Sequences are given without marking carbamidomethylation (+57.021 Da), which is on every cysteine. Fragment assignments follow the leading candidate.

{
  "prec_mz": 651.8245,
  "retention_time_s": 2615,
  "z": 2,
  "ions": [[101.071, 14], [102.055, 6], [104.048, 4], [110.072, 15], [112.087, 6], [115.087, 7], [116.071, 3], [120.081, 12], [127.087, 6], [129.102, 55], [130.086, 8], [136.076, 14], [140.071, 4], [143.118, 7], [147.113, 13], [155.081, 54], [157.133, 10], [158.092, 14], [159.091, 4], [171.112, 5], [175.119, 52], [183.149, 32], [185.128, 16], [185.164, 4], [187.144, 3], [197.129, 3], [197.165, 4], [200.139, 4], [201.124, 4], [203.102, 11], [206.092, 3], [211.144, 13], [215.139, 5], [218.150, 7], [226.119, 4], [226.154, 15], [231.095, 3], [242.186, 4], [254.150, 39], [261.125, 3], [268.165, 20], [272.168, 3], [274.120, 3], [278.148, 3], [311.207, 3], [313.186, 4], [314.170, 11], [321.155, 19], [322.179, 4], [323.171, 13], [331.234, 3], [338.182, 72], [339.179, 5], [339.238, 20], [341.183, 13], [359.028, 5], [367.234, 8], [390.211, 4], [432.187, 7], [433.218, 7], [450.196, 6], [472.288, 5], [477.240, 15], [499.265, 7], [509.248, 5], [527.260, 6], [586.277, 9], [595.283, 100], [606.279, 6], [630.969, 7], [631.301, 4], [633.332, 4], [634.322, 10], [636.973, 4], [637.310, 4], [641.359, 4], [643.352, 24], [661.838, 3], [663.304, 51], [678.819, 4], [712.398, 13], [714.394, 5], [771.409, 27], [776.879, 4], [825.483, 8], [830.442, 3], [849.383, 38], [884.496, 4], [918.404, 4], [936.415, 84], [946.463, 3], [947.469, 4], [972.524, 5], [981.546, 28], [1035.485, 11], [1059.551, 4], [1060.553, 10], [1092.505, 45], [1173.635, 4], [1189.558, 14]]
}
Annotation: 175.119 [y1+ +R], 390.211 [y3+ +SQ], 477.240 [y4+ +S], 606.279 [y5+ +E], 663.304 [y6+ +G], 849.383 [y7+ +W], 936.415 [y8+ +S], 1035.485 [y9+ +V], 1092.505 [y10+ +G], 1189.558 [y11+ +P], 595.283 [y11++], 211.144 [b2+ +IP], 268.165 [b3+ +G], 367.234 [b4+ +V], 158.092 [y1-NH3+], 918.404 [y8-H2O+], 586.277 [y11-H2O++], 183.149 [a2+], 339.238 [a4+], 127.087 [PG-CO internal], 155.081 [PG internal], 254.150 [PGV internal], 274.120 [SW internal], 341.183 [PGVS internal], 527.260 [PGVSW internal], 101.071 [immonium Q], 102.055 [immonium E], 112.087 [immonium R-NH3], 159.091 [immonium W]
Candidates, best first:
#1 IPGVSWGESSQR (confidence 0.99)
Mods: none; Elemental formula: C56H87N17O19; Calculated monoisotopic mass: 1301.6364 Da; Precursor error: -1.5 ppm; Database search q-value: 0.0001; Residues the ladder does not order: S10-Q11

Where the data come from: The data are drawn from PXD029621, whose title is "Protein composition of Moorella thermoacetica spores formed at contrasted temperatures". The sample under study is from Moorella thermoacetica ATCC 39073. Recorded for this sample: strain: ATCC 39073; material: spores; treatment: sporulation at 55 °C; medium: meat liver agar; extract: total spore protein extract. The digestion used trypsin. Run on Exactive Plus, fragmented with HCD.